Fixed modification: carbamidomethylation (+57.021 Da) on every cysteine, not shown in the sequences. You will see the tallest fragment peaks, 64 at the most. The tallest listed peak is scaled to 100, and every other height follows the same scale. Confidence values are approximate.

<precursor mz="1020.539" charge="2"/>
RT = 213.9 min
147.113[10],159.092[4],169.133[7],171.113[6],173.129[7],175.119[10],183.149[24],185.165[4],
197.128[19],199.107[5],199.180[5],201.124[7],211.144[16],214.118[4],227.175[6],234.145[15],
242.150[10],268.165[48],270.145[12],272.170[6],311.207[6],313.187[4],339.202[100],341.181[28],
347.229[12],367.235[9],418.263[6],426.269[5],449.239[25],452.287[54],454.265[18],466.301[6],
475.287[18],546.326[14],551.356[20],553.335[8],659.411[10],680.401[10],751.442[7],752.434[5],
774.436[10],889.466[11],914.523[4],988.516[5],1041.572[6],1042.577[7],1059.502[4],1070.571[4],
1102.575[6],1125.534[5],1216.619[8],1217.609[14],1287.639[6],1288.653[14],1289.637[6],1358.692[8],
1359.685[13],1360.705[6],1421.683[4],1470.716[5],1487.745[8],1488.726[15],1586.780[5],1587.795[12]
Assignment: (fo)-VAAALVEAANNVDDLAGALSK
Match probability: 0.85
Modifications: formylation on the N-terminus
Calculated monoisotopic mass: 2039.0535 Da
Matched intensity: 33%
Precursor neutral mass: 2039.063 Da
Stretches of unproven order: V1-A2, N11-V12
Assigned peaks:
ion	m/z
y1	147.113
a2	171.113
b2	199.107
internal-AAA	214.118
y2	234.145
a3	242.150
b3	270.145
a4	313.187
b4	341.181
y3	347.229
y4	418.263
a5	426.269
b5	454.265
y5	475.287
y6	546.326
b6	553.335
y7	659.411
y8	774.436
y9	889.466
y11	1102.575
y12	1216.619
y13	1287.639
y14	1358.692
y14 isotope	1359.685
y15-NH3	1470.716
y15	1487.745

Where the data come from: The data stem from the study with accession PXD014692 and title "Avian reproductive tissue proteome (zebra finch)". Organism(s): Taeniopygia guttata. The study characterises the germline-restricted chromosome (GRC) of the zebra finch and tests whether GRC-linked gene paralogs are translated. Testes from seven males and ovaries from two females were analysed by gel-fractionated shotgun proteomics, searching for peptides specific to GRC-linked versus autosomal paralogs. Conditions of this sample: run type: fraction series; extract: RIPA buffer protein extract, SDS-PAGE in-gel tryptic digest. Proteolysis: trypsin. Precursors were fragmented using HCD; instrument: Q Exactive.